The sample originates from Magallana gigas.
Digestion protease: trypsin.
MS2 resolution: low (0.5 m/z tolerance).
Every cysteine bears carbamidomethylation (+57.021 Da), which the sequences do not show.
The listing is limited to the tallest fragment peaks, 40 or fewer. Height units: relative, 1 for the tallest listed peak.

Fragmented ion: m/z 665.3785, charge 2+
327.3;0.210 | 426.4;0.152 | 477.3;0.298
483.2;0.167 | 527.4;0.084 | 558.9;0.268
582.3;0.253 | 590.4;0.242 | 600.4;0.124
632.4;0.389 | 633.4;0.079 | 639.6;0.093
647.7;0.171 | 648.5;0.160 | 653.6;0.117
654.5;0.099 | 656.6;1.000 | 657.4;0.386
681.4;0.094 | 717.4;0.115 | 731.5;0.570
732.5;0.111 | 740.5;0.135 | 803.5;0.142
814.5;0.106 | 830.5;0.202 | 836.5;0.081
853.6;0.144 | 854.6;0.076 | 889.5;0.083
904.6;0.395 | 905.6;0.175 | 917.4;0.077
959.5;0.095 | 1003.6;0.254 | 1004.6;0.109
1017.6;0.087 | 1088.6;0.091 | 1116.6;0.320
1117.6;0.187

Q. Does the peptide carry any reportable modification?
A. The answer is no.

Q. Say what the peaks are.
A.
y4: 477.3
y5: 590.4
y7: 803.5
y8: 904.6
y9: 1003.6
y10: 1116.6
y10²⁺: 558.9
b3: 327.3
b4: 426.4
b5: 527.4
b7: 740.5
b8: 853.6
b8-NH3: 836.5
parent-H2O²⁺: 656.6
b8 isotope: 854.6
y8 isotope: 905.6
y9 isotope: 1004.6
y10 isotope: 1117.6

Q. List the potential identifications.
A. NVLVTNVLNTSR (confidence 99%)

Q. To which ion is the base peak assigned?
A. The ion parent-H2O²⁺ accounts for m/z 656.6: the whole peptide after loss of water.

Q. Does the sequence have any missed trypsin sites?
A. No, none.

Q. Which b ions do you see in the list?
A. b3, b4, b5, b7 and b8.

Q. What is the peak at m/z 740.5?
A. The peak at m/z 740.5 is b7: the first 7 residues (NVLVTNV), charge 1+.